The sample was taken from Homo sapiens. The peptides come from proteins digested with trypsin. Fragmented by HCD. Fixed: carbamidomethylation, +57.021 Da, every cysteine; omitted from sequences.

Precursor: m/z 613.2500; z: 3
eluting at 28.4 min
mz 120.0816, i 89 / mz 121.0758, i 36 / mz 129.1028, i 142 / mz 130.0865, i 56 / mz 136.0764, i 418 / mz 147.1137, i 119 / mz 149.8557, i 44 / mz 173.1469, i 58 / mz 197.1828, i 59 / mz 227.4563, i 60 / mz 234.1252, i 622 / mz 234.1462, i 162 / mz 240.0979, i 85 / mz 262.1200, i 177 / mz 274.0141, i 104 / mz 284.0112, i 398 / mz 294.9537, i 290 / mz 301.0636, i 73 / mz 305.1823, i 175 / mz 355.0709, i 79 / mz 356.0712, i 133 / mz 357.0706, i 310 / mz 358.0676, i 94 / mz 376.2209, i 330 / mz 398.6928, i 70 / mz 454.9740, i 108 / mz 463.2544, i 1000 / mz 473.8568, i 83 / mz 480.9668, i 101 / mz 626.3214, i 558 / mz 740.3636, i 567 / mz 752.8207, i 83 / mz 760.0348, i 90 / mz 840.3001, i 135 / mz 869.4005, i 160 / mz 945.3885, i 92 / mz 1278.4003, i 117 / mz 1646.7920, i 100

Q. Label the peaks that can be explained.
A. y1 +K (147.1137), y2 +S (234.1462), y3 +A (305.1823), y4 +A (376.2209), y5 +S (463.2544), y6 +Y (626.3214), y7 +N (740.3636), y8 +E (869.4005), b2 +NF (262.1200), y1-H2O (129.1028), y1-NH3 (130.0865), a2 (234.1252), Imm-F (120.0816), Imm-Y (136.0764)

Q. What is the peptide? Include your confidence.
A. NFSNM(ox)DDEENYSAASK
Confidence: near certain, 99%
Alternative assignments: nothing close

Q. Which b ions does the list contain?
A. b2.

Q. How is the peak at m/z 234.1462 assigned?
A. mz=234.1462; ion=y2; description=the last 2 residues (SK), charge 1+